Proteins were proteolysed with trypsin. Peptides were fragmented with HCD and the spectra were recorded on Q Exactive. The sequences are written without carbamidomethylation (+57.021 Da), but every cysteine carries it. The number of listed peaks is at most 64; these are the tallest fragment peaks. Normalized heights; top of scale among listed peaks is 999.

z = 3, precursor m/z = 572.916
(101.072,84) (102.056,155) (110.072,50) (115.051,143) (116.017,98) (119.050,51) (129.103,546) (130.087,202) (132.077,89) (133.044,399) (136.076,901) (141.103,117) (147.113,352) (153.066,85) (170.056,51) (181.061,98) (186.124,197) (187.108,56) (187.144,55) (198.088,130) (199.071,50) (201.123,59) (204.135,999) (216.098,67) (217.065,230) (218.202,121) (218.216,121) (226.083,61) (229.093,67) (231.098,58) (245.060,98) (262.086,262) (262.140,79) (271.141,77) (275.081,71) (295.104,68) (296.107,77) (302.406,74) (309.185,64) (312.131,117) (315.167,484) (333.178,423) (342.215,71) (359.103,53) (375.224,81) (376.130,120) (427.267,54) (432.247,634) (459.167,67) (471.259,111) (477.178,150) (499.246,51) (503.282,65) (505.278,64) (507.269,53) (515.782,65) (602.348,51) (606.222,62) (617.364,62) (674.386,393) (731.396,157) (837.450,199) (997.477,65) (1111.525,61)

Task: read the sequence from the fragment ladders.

From precursor m/z 572.916 and charge 3+, the neutral mass comes to 1715.726 Da.

Reading from the C-terminal end, the y series starts at water plus a proton (19.018):
y1 147.113: +128.095 = K
y2 204.135: +57.022 = G
y3 333.178: +129.043 = E
y4 432.247: +99.069 = V
y(n) 674.386: +242.139 = perhaps E + L/I, or K + N (order unknown)
y(n) 837.450: +163.064 = Y
y(n) 997.477: +160.027 = C(+57.02)
y(n) 1111.525: +114.048 = N
Spacing between the final y ion and MH+: 605.21 = an unread stretch

The b series goes from the N-terminus, and its starting value is a proton (1.007):
b2 262.086: +261.079 = perhaps C(+57.02) + T, or M(+15.99) + N (order unknown)
b3 376.130: +114.044 = N
b4 477.178: +101.048 = T
b5 606.222: +129.044 = E

What the steps support is (261.079 Da)NTENCY(242.139 Da)VEGK; they leave the rest open.

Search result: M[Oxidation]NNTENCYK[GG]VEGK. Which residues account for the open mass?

The gap of 261.079 is M[Oxidation]N, calculated 261.078.
The gap of 242.139 is K[GG], calculated 242.138.
Calculated mass 1715.724 Da; observed 1715.726 Da.

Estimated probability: 0.99
Ions assigned: 102.056 = imm. E, 129.103 = y1-H2O, 130.087 = y1-NH3, 133.044 = imm. C(cam), 136.076 = imm. Y, 147.113 = y1, 186.124 = y2-H2O, 187.108 = y2-NH3, 198.088 = b2-CH4SO, 204.135 = y2, 216.098 = int. NT, 229.093 = int. NN, 231.098 = int. TE, 245.060 = b2-NH3, 262.086 = b2, 275.081 = int. NC, 312.131 = b3-CH4SO, 315.167 = y3-H2O, 333.178 = y3, 342.215 = int. K[GG]V, 359.103 = b3-NH3, 376.130 = b3, 432.247 = y4, 459.167 = b4-H2O, 471.259 = int. K[GG]VE, 477.178 = b4, 499.246 = y7²⁺, 505.278 = int. YK[GG]V, 606.222 = b5, 674.386 = y5, 837.450 = y6, 997.477 = y7, 1111.525 = y8